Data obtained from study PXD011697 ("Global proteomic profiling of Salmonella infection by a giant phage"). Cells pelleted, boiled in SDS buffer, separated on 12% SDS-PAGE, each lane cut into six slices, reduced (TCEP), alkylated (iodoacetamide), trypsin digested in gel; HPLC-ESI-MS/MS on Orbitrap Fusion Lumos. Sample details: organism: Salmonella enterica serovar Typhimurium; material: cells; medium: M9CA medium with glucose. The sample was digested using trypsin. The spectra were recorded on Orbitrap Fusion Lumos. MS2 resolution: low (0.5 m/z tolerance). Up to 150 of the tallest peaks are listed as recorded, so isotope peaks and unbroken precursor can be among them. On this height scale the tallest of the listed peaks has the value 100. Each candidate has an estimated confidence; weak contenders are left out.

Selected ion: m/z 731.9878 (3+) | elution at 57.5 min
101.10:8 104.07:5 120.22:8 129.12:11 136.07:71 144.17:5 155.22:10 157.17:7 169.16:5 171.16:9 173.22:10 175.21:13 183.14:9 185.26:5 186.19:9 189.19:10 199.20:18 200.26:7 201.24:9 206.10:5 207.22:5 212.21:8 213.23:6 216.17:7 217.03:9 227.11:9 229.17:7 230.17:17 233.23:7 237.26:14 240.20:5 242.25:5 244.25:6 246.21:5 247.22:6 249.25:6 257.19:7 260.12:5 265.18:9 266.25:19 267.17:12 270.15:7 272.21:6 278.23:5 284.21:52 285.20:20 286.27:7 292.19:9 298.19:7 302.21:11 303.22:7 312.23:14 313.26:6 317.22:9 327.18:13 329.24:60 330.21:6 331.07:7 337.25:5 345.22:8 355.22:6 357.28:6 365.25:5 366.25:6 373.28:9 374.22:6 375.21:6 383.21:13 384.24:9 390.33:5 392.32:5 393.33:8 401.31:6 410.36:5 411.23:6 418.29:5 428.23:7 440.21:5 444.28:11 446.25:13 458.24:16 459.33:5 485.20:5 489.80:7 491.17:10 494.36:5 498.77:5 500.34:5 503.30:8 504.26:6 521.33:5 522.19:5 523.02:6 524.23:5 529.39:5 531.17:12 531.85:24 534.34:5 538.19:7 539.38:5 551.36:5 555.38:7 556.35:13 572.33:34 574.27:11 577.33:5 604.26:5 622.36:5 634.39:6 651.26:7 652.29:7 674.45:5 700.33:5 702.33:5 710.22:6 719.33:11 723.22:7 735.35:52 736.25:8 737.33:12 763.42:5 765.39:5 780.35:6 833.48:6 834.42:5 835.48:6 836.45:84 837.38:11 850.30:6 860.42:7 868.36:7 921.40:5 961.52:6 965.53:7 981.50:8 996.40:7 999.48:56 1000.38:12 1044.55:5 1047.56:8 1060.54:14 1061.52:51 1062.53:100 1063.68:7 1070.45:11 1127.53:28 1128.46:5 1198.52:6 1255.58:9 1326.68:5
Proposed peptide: DTQTGAYMAGAGAYTYNEPGR (almost certain, 99%)
Modifications: none
Calculated mass: 2192.9433 Da
Matched intensity: 41%
Bond coverage: 18 of 20
Precursor neutral mass: 2192.942 Da
Ion assignments: immonium M = 104.07 | immonium Y = 136.07 | y1-H2O = 157.17 | b3^2 = 173.22 | y1 = 175.21 | a2 = 189.19 | b2-H2O = 199.20 | b2 = 217.03 | y3-NH3 = 312.23 | a3 = 317.22 | b3-H2O = 327.18 | y3 = 329.24 | b3 = 345.22 | b4-H2O = 428.23 | b4 = 446.25 | y4 = 458.24 | y4 iso1 = 459.33 | b5-H2O = 485.20 | b5 = 503.30 | y5 = 572.33 | b6 = 574.27 | b7-H2O = 719.33 | y6 = 735.35 | y6 iso1 = 736.25 | b7 = 737.33 | y7 = 836.45 | y7 iso1 = 837.38 | b8 = 868.36 | b9-H2O = 921.40 | y8-H2O = 981.50 | b10 = 996.40 | y8 = 999.48 | y8 iso1 = 1000.38 | y9 = 1070.45 | y10 = 1127.53 | y10 iso1 = 1128.46 | y11 = 1198.52 | y12 = 1255.58 | y13 = 1326.68